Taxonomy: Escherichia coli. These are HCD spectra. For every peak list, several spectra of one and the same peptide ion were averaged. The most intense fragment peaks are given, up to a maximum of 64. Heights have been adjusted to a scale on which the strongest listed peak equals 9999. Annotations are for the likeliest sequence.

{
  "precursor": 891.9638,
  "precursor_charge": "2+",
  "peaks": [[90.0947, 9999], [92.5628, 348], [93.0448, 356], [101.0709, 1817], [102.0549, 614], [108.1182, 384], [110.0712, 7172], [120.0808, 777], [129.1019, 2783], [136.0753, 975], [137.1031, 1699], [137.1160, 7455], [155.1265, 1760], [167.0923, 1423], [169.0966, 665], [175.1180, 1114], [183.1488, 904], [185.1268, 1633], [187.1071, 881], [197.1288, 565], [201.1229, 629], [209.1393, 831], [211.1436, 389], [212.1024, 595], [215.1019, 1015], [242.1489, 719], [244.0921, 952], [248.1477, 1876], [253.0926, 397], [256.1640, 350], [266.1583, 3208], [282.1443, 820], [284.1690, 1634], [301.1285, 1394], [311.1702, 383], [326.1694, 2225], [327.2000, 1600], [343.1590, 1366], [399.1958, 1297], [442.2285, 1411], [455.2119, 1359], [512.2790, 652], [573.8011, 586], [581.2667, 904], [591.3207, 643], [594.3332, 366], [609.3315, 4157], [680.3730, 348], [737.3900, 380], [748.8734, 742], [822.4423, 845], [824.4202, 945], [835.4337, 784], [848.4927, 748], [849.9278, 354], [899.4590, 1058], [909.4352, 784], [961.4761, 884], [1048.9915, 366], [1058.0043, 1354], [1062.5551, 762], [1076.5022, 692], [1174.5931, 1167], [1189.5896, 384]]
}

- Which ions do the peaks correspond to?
  155.1265 y1+, 284.1690 y2+, 399.1958 y3+, 512.2790 y4+, 609.3315 y5+, 680.3730 y6+, 737.3900 y7+, 824.4202 y8+, 961.4761 y9+, 1076.5022 y10+, 1189.5896 y11+, 266.1583 b2+, 594.3332 b6+, 822.4423 b8+, 1174.5931 b12+, 137.1160 y1-H2O+, 591.3207 y5-H2O+, 248.1477 b2-H2O+, 326.1694 internal PLD, 455.2119 internal PLDE, 102.0549 Imm-E, 110.0712 Imm-H

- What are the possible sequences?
  K(+8)EGATVLDHSGAPLDEK(+8)
Confidence: very high

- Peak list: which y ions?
  y1, y2, y3, y4, y5, y6, y7, y8, y9, y10 and y11.

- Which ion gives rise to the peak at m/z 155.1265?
  Identity of m/z 155.1265: y1+ - the last residue (K), charge 1+.

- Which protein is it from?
  Isoaspartyl peptidase (iaaA, P37595), residues 158 to 174.

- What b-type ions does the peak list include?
  b2, b6, b8 and b12.